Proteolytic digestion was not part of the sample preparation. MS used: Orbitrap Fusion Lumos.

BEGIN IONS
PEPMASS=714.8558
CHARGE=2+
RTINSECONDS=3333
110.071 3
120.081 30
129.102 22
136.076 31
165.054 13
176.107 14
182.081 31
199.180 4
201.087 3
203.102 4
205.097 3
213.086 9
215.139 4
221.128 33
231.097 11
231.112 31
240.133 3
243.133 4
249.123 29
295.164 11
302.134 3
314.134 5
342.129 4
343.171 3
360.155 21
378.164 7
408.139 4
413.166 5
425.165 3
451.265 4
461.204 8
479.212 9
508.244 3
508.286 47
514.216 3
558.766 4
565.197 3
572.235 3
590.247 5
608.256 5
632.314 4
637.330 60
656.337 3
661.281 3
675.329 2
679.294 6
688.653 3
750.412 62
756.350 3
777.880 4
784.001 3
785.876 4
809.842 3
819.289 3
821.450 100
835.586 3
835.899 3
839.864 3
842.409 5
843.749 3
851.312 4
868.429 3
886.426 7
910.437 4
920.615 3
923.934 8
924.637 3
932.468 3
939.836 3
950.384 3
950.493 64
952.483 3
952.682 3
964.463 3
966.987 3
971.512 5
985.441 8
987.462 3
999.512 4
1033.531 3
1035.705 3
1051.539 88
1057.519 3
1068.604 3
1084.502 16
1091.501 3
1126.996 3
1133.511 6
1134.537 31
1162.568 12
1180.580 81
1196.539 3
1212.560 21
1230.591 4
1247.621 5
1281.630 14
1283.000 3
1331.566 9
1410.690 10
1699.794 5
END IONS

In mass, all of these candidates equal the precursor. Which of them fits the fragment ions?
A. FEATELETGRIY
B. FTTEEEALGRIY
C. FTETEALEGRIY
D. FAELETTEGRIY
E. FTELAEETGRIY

Candidate C. Matched b and y ions by option: 7 for A, 13 for B, 18 for C, 8 for D and 11 for E.

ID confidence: firm
Ion assignments: 120.081 Imm-F; 136.076 Imm-Y; 182.081 y(1); 201.087 internal EA; 203.102 internal TE-CO; 213.086 internal TE-H2O; 215.139 internal LE-CO; 221.128 a(2); 231.097 internal TE; 231.112 b(2)-H2O; 243.133 internal LE; 249.123 b(2); 295.164 y(2); 302.134 internal TEA; 343.171 internal EGR; 360.155 b(3)-H2O; 378.164 b(3); 451.265 y(3); 461.204 b(4)-H2O; 479.212 b(4); 508.286 y(4); 558.766 b(10)-H2O 2+; 590.247 b(5)-H2O; 608.256 b(5); 632.314 y(11)-H2O 2+; 637.330 y(5); 661.281 b(6)-H2O; 679.294 b(6); 750.412 y(6); 821.450 y(7); 950.493 y(8); 1033.531 y(9)-H2O; 1051.539 y(9); 1134.537 b(10); 1162.568 y(10)-H2O; 1180.580 y(10); 1230.591 b(11)-NH3; 1247.621 b(11); 1281.630 y(11)